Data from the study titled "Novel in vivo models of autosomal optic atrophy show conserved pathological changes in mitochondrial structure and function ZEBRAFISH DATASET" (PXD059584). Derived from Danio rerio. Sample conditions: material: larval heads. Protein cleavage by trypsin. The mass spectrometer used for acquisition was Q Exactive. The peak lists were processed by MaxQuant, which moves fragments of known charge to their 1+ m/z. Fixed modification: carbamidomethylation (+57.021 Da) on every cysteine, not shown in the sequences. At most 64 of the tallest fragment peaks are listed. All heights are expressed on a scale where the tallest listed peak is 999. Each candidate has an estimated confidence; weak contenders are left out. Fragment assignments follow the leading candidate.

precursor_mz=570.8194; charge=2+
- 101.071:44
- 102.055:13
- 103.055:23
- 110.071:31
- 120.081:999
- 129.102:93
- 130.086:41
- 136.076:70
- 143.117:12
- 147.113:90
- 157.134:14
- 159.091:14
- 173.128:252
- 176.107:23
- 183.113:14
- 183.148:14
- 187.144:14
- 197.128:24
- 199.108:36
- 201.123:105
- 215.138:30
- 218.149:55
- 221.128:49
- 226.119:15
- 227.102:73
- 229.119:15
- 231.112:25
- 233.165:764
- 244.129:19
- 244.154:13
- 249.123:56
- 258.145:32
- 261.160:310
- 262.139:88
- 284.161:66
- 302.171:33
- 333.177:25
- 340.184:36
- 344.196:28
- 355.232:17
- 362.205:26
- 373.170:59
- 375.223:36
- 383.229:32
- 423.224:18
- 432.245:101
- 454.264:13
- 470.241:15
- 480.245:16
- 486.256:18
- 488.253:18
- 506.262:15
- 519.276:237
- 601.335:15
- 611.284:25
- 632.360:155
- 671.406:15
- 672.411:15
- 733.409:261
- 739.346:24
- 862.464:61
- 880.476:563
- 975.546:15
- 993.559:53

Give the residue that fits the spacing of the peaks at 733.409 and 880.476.
Observed difference: 147.067. Matching residue: phenylalanine (F). Residue mass: 147.068.

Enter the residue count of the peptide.
Number of residues: 10.

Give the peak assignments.
147.11 y1 +K; 262.14 y2 +D; 375.22 y3 +L; 432.25 y4 +G; 519.28 y5 +S; 632.36 y6 +I; 733.41 y7 +T; 880.48 y8 +F; 993.56 y9 +L; 261.16 b2 +FL; 129.10 y1-H2O; 130.09 y1-NH3; 244.13 y2-H2O; 862.46 y8-H2O; 975.55 y9-H2O; 233.17 a2; 173.13 int(IS-CO); 183.11 int(IS-H2O); 187.14 int(TI-CO); 197.13 int(TI-H2O); 201.12 int(IS); 215.14 int(TI); 221.13 int(FT-CO); 229.12 int(LD); 231.11 int(FT-H2O); 249.12 int(FT); 258.15 int(ISG); 284.16 int(TIS-H2O); 302.17 int(TIS); 344.20 int(LFT-H2O); 362.21 int(LFT); 373.17 int(SGLD); 120.08 F immonium

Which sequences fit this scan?
FLFTISGLDK
Reliability: almost certain, 99%

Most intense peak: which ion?
What appears at m/z 120.081 is F immonium, namely the immonium ion of phenylalanine.

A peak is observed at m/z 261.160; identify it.
m/z: 261.160 | Ion: b2 | Description: the first 2 residues (FL), charge 1+

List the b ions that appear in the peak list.
b2.